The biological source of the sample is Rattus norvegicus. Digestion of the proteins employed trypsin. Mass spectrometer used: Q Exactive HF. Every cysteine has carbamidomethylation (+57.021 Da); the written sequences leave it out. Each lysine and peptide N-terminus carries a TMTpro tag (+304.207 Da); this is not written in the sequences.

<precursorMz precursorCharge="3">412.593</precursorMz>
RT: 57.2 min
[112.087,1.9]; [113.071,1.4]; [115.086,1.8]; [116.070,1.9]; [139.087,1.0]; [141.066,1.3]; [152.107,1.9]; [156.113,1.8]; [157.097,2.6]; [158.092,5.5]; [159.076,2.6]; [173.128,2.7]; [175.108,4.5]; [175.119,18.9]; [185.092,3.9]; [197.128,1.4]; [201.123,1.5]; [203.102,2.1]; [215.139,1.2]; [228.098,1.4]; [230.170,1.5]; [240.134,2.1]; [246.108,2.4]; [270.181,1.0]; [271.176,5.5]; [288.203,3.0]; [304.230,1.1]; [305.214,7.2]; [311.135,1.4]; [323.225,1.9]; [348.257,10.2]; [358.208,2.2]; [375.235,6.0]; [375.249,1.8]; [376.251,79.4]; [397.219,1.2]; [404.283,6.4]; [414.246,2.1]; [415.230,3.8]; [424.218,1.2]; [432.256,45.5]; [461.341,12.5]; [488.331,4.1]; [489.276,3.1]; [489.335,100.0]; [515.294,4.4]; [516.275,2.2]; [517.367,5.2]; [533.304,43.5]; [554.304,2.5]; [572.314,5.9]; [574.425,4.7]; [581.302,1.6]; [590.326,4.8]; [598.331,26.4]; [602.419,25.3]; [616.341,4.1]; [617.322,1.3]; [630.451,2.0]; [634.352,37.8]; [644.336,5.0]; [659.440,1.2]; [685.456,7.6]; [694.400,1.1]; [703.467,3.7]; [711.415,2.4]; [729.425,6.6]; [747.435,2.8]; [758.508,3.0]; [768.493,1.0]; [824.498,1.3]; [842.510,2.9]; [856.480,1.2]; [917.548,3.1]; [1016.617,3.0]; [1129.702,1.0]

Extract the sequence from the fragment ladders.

Converting the precursor at m/z 412.593 (3+) to neutral mass gives 1234.757 Da.

y ladder as read from the C-terminus, with water plus a proton (19.018) as the base:
y1 175.119: +156.101 = R
y2 288.203: +113.084 = L/I
y3 375.235: +87.032 = S
y4 432.256: +57.021 = G
y5 533.304: +101.048 = T
y6 634.352: +101.048 = T
y7 747.435: +113.083 = L/I
The last y ion falls 488.33 short of MH+, which corresponds to possibly A + L/I, after taking off the terminal +304.21

b-ion series, N-terminus onward, starting at 1.007 (a proton):
b1 376.251: +375.244 = A with the terminal +304.21
b2 489.335: +113.084 = L/I
b3 602.419: +113.084 = L/I
b4 703.467: +101.048 = T

Peptide match ALLTTGSLR; calc. mass 1234.757 Da. The ladders do not distinguish L from I.

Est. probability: 99%
Ions assigned:
112.087,imm. R-NH3
141.066,internal TG-H2O
158.092,y1-NH3
159.076,internal TG
173.128,internal SL-CO
175.108,internal TT-CO
175.119,y1
185.092,internal TT-H2O
197.128,internal LT-H2O
201.123,internal SL
203.102,internal TT
215.139,internal LT
228.098,internal TGS-H2O
246.108,internal TGS
271.176,y2-NH3
288.203,y2
305.214,intact tag
348.257,a1
358.208,y3-NH3
375.235,y3
376.251,b1
414.246,y4-H2O
415.230,y4-NH3
432.256,y4
461.341,a2
489.335,b2
515.294,y5-H2O
516.275,y5-NH3
533.304,y5
574.425,a3
602.419,b3
616.341,y6-H2O
617.322,y6-NH3
634.352,y6
685.456,b4-H2O
703.467,b4
729.425,y7-H2O
747.435,y7
842.510,y8-H2O